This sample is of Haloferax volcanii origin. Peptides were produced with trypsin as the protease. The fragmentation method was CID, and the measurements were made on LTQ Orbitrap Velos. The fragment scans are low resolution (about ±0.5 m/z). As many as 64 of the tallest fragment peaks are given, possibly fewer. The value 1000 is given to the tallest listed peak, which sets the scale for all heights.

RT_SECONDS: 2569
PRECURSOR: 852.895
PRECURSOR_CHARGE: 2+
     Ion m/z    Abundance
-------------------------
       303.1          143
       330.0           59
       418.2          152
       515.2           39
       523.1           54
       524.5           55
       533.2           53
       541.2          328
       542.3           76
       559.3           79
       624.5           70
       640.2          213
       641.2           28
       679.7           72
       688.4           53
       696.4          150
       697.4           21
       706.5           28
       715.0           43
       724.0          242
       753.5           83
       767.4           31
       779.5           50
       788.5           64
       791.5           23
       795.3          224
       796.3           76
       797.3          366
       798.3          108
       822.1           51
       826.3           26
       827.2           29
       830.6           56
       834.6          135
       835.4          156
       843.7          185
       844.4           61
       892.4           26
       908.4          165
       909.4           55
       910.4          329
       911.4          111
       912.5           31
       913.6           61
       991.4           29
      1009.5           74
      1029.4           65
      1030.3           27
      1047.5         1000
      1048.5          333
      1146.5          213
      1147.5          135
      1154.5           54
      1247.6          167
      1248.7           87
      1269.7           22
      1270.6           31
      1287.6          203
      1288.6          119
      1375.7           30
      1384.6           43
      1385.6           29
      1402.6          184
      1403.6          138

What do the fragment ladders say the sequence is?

A neutral mass of 1703.775 Da follows from the precursor at m/z 852.895 with charge 2+.

y series, C-terminal end first, starting from the mass of water plus a proton (19.018):
y(n) 303.1: +284.1 = possibly F + H, or H + M(+15.99), or K/Q + R (order not shown)
y(n) 418.2: +115.1 = D
y(n) 533.2: +115.0 = D
y(n) 696.4: +163.2 = Y
y(n) 797.3: +100.9 = T
y(n) 910.4: +113.1 = L/I
y(n) 1047.5: +137.1 = H
y(n) 1146.5: +99.0 = V
y(n) 1247.6: +101.1 = T
y(n) 1375.7: +128.1 = K/Q
Last y ion to whole peptide (MH+): 329.1 = residues left unassigned

b ladder as read from the N-terminus, with a proton (1.007) as the base:
b(n) 330.0: +329.0 = residues left unassigned
b(n) 559.3: +229.3 = possibly D + N, or K/Q + T (order not shown)
b(n) 795.3: +236.0 = possibly H + V (order not shown)
b(n) 908.4: +113.1 = L/I
b(n) 1009.5: +101.1 = T
b(n) 1287.6: +278.1 = possibly D + Y, or F + M, or M + M(+15.99) (order not shown)
b(n) 1402.6: +115.0 = D
Gap from the last b ion to MH+ - H2O: 284.2 = possibly F + H, or H + M(+15.99), or K/Q + R (order not shown)

These steps get as far as <gap 329.0>(K/Q)TVHLTYDD<gap 284.1>, leaving the gaps open. I and L are not distinguished.

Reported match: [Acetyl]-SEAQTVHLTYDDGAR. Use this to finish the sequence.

The gap of 329.0 is [Acetyl]-SEA, calculated 329.122.
The gap of 284.1 is GAR, calculated 284.160.
The peptide's calculated mass is 1703.775 Da.

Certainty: 99%
Fragment matches:
303.1,y3
418.2,y4
533.2,y5
696.4,y6
797.3,y7
910.4,y8
1047.5,y9
1146.5,y10
1247.6,y11
624.5,y11(2+)
1375.7,y12
688.4,y12(2+)
724.0,y13(2+)
788.5,y14(2+)
330.0,b3
559.3,b5
795.3,b7
908.4,b8
1009.5,b9
1287.6,b11
1402.6,b12
515.2,y5-H2O
892.4,y8-H2O
1029.4,y9-H2O
541.2,b5-H2O
640.2,b6-H2O
991.4,b9-H2O
1154.5,b10-H2O
1270.6,b11-NH3
1384.6,b12-H2O
767.4,a7
843.7,parent-H2O(2+)
697.4,y6 M+1
796.3,b7 M+1
798.3,y7 M+1
909.4,b8 M+1
911.4,y8 M+1
1048.5,y9 M+1
1147.5,y10 M+1
1248.7,y11 M+1
1288.6,b11 M+1
1403.6,b12 M+1